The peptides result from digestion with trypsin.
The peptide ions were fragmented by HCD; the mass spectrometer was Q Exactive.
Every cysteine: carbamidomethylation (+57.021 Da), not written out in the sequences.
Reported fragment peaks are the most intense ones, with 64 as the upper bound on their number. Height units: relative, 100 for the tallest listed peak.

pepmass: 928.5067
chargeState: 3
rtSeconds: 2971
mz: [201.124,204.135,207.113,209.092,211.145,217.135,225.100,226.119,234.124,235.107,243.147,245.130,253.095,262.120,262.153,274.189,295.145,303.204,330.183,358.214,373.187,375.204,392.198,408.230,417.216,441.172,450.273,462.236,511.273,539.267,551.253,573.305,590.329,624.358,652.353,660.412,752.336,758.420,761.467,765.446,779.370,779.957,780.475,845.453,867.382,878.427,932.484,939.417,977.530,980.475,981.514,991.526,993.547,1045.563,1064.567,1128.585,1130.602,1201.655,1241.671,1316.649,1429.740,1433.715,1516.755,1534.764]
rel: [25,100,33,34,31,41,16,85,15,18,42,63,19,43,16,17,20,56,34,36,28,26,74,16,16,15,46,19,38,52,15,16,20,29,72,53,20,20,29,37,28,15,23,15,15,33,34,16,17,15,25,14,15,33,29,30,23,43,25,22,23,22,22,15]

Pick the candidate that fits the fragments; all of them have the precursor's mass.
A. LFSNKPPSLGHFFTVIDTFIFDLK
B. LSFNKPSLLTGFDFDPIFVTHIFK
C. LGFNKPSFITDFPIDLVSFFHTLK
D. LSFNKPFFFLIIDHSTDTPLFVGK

Selected: D, LSFNKPFFFLIIDHSTDTPLFVGK.

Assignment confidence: confident, 99%
Matched peaks: 201.124 [b2+], 204.135 [y2+], 303.204 [y3+], 330.183 [b3-H2O+], 358.214 [internal-PLF], 392.198 [internal-PFF], 408.230 [internal-FFL], 441.172 [internal-DHST], 450.273 [y4+], 462.236 [b4+], 539.267 [internal-PFFF], 573.305 [b5-NH3+], 590.329 [b5+], 652.353 [internal-PFFFL], 660.412 [y6+], 761.467 [y7+], 977.530 [y9+], 981.514 [b8+], 1064.567 [y10+], 1128.585 [b9+], 1241.671 [b10+], 1316.649 [y12+], 1429.740 [y13+]